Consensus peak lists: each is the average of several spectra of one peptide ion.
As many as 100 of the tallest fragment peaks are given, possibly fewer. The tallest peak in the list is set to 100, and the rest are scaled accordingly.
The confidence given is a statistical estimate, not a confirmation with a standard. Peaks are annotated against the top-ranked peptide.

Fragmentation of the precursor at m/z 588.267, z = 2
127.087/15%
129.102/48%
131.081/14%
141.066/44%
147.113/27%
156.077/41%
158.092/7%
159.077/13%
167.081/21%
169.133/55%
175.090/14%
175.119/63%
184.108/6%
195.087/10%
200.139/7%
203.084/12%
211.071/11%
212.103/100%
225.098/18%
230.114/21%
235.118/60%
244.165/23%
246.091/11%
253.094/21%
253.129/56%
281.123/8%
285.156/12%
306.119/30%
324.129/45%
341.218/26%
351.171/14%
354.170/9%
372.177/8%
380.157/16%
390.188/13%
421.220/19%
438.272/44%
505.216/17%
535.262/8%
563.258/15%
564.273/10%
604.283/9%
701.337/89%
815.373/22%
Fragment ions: {"y1": 156.077, "y2": 253.129, "y3": 390.188, "y4": 505.216, "y5": 604.283, "y6": 701.337, "y6^2": 351.171, "y7": 815.373, "b2": 159.077, "b3": 230.114, "y2-H2O": 235.118, "y3-H2O": 372.177, "b2-H2O": 141.066, "b3-H2O": 212.103, "a2": 131.081, "AM-CO internal": 175.090, "AM internal": 203.084, "DH-CO internal": 225.098, "MN internal": 246.091, "DH internal": 253.094}
Best candidate: GTAMNPVDHPH - very high, 99%
Modified residues: none
Formula: C49H74N16O16S
Calculated monoisotopic mass: 1174.5189 Da
Matched intensity: 53%
Species: Escherichia coli
Residues the ladder does not order: G1-T2

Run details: The biological material was derived from Escherichia coli. Precursor fragmentation: HCD.